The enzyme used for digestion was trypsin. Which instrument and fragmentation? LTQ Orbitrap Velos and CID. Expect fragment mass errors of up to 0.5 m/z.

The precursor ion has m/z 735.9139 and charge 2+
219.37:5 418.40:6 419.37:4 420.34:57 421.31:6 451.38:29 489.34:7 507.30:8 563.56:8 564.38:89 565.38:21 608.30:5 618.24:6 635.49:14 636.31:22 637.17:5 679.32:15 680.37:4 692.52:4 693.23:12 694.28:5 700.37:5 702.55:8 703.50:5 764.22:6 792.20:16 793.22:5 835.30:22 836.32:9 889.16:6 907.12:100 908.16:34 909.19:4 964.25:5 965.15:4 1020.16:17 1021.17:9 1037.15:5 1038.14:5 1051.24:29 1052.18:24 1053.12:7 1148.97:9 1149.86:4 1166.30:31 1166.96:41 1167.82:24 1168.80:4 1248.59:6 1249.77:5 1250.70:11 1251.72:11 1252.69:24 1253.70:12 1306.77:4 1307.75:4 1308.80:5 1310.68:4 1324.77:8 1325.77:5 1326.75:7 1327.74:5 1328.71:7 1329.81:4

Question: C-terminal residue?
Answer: Lysine, symbol K.

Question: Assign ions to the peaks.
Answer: 451.38 y1+, 564.38 y2+, 679.32 y3+, 835.30 y5+, 418.40 y5++, 1051.24 y7+, 420.34 b1+, 507.30 b2+, 636.31 b3+, 693.23 b4+, 792.20 b5+, 907.12 b6+, 489.34 b2-H2O+, 618.24 b3-H2O+, 608.30 a3+, 764.22 a5+, 421.31 b1+ isotope, 565.38 y2+ isotope, 637.17 b3+ isotope, 680.37 y3+ isotope, 694.28 b4+ isotope, 793.22 b5+ isotope, 836.32 y5+ isotope, 908.16 b6+ isotope, 1052.18 y7+ isotope

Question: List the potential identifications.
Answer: [iTRAQ8plex]-DSEGVDIK[iTRAQ8plex]
Estimated confidence: very strong, 99%
Other candidates: none

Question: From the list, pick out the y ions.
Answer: y1, y2, y3, y5 and y7.